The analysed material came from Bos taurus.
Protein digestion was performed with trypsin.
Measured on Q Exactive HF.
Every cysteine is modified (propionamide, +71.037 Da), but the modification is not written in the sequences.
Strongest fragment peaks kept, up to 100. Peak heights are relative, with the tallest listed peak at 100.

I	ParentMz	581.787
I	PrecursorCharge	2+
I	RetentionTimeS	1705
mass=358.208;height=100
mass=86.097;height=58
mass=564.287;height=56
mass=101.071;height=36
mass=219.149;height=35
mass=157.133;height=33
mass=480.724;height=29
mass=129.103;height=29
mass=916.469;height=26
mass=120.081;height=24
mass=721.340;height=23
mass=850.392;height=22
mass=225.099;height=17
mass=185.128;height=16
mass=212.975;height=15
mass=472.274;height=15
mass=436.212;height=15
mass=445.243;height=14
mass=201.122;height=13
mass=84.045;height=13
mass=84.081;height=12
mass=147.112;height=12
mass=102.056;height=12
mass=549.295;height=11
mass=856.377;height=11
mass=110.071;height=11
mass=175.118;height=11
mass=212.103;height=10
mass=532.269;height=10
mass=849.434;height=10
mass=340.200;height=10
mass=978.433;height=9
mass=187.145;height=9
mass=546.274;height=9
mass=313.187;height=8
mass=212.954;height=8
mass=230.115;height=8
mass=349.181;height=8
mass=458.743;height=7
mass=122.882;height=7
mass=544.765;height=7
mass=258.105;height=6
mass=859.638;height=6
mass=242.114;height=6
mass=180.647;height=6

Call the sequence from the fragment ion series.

At charge 2+, a precursor m/z of 581.787 gives a neutral mass of 1161.559 Da.

y fragments, read from the C-terminus, starting with one water and one proton (19.018):
y1 175.118: +156.100 = R
y 349.181: +174.063 = perhaps C(+71.04), or S + S
y 436.212: +87.031 = S
y 549.295: +113.083 = L/I
y 721.340: +172.045 = a gap consistent with D + G
y 850.392: +129.052 = E
y 978.433: +128.041 = Q
From the last y ion to the intact peptide (MH+): 184.13 = a gap consistent with A + L/I

The b ladder begins at 1.007 (a proton) and is read from the N-terminus:
b2 185.128: +184.121 = a gap consistent with A + L/I
b3 313.187: +128.059 = Q

That gives [184.121 Da]QE[172.045 Da]LS[174.063 Da]R; these steps do not settle the rest. I and L are not distinguished.

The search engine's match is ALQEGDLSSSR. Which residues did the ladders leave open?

AL weighs 184.121, for the gap of 184.121.
GD weighs 172.048, for the gap of 172.045.
SS weighs 174.064, for the gap of 174.063.
Its calculated mass is 1161.563 Da, and the precursor gives 1161.559.

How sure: 0.99
Assigned peaks:
86.097	Imm-L/I
101.071	Imm-Q
157.133	a_2
480.724	y_9-H2O 2+
721.340	y_7
850.392	y_8
185.128	b_2
436.212	y_4
84.045	Imm-E-H2O
102.056	Imm-E
549.295	y_5
175.118	y_1
532.269	y_5-NH3
978.433	y_9
546.274	y_10 2+
313.187	b_3
349.181	y_3